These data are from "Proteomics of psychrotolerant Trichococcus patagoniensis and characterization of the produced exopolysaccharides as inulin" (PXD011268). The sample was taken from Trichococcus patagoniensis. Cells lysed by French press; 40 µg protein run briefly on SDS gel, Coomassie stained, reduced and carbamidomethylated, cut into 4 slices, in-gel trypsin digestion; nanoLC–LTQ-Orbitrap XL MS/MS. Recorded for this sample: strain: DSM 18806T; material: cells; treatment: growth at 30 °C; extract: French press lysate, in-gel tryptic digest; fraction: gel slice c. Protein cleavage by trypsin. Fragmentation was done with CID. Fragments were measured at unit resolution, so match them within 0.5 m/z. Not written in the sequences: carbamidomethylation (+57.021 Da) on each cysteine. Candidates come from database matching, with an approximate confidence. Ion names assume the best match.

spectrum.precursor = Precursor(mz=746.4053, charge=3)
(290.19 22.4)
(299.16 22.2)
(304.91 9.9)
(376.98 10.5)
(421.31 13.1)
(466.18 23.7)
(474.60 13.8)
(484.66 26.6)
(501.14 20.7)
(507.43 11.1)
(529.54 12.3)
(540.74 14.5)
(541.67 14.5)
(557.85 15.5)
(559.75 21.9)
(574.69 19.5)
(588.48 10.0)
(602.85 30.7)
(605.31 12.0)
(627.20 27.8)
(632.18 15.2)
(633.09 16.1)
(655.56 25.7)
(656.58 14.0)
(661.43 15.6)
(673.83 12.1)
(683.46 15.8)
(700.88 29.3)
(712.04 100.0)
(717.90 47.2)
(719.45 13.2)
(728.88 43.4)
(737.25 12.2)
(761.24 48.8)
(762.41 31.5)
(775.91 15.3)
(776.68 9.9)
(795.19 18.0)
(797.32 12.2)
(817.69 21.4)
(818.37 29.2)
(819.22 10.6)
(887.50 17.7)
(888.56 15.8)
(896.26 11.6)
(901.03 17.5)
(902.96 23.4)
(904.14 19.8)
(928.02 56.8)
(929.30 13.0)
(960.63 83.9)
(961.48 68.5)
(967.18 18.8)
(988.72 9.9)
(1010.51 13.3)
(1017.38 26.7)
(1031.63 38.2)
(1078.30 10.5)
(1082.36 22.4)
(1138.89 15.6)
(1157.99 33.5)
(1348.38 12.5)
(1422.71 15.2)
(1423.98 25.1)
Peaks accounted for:
ion	m/z
a3	290.19
y11++	540.74
y13++	627.20
y14++	655.56
y15++	712.04
y16++	761.24
y17++	818.37
y19++	902.96
y20++	960.63
y21++	1017.38
y15	1422.71
Putative peptide: FGIDGLIVIGGDGSYRGGAALTK, fairly confident
PTMs: none
Error: +4.0 ppm
Intensity explained: 28%
Bond coverage: 9 of 22
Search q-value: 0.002
Protein's organism: Trichococcus patagoniensis